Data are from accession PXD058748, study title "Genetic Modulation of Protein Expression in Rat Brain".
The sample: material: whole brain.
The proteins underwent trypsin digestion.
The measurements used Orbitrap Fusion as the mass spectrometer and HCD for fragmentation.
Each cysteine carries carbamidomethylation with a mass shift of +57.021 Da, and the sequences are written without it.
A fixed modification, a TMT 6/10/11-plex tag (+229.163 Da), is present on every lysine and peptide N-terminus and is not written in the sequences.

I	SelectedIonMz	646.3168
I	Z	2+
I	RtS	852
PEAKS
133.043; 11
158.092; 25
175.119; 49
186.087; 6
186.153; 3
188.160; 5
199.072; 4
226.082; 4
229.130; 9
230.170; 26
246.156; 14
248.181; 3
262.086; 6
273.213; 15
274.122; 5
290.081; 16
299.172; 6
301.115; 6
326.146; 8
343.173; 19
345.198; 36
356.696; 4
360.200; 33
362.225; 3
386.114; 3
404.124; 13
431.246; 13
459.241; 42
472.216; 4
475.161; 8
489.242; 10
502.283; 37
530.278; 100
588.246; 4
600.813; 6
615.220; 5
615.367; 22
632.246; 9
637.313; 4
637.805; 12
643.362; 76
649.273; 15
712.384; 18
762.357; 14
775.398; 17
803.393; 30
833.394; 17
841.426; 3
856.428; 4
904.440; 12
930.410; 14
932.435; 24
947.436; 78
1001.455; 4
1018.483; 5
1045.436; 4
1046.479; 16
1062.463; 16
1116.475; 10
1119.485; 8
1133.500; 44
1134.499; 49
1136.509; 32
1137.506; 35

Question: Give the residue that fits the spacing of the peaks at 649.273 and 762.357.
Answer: A gap of 113.084 fits leucine or isoleucine (L/I), residue mass 113.084.

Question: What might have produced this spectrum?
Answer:
#1 DNALCENAR, probability 99%

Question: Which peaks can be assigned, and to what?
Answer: 133.043 imm. C(cam); 158.092 y1-NH3; 175.119 y1; 186.087 int NA; 229.130 y2-NH3; 230.170 cleaved tag; 246.156 y2; 262.086 int CE-CO; 274.122 int LC; 290.081 int CE; 299.172 int NAL; 343.173 y3-NH3; 345.198 b1; 360.200 y3; 386.114 int CEN-H2O; 404.124 int CEN; 431.246 a2; 459.241 b2; 472.216 y4-NH3; 475.161 int CENA; 489.242 y4; 502.283 a3; 530.278 b3; 615.367 a4; 632.246 y5-NH3; 637.313 p-H2O(2+); 637.805 p-NH3(2+); 643.362 b4; 649.273 y5; 762.357 y6; 775.398 a5; 803.393 b5; 833.394 y7; 904.440 a6; 930.410 y8-NH3; 932.435 b6; 947.436 y8; 1018.483 a7; 1046.479 b7

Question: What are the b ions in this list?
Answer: b1, b2, b3, b4, b5, b6 and b7.

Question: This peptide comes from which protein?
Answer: Leucine-rich glioma-inactivated protein 1 (Lgi1, Q8K4Y5), residues 51 to 59.

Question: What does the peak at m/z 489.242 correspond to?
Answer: The ion y4 accounts for m/z 489.242: the last 4 residues (ENAR), charge 1+.

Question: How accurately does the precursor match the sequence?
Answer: Error +0.1 ppm vs. calculated m/z 646.3167.